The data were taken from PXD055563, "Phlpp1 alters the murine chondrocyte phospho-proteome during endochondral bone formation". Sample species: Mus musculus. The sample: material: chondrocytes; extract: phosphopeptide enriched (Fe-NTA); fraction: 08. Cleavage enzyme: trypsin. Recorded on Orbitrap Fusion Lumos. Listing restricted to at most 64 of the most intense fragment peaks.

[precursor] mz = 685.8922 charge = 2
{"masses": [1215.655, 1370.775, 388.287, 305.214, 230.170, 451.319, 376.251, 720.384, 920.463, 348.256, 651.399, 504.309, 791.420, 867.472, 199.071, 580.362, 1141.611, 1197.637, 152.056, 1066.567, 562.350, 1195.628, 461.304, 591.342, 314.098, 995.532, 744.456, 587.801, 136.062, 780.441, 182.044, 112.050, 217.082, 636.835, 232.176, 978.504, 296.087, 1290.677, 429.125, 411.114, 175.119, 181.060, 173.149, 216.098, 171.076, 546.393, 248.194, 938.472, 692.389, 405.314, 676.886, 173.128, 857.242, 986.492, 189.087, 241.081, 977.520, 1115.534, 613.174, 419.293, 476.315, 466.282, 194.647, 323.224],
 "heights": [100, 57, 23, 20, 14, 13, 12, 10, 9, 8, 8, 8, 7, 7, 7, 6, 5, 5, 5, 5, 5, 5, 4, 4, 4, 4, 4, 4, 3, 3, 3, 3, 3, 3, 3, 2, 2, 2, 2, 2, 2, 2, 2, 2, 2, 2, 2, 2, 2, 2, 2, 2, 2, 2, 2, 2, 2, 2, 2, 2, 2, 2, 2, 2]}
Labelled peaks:
y1: 451.319
y2: 580.362
y3: 651.399
y4: 780.441
y5: 867.472
y6: 995.532
b1: 376.251
b2: 504.309
b3: 591.342
b4: 720.384
b5: 791.420
b6: 920.463
y2-H2O: 562.350
y6-H2O: 977.520
y6-NH3: 978.504
a1: 348.256
a2: 476.315
a4: 692.389
prec-H2O++: 676.886
prec: 1370.775
whole tag: 305.214
Top candidate: [TMTpro]-AQSEAEK[TMTpro]
Estimated confidence: 0.99
Alternatives: none
Formula: C46[13C]14H101N11[15N]4O20
Theoretical neutral mass: 1369.7698 Da
Precursor mass error: +0.0 ppm
Bond coverage: 6 of 6
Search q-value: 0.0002
Neutral mass: 1369.770 Da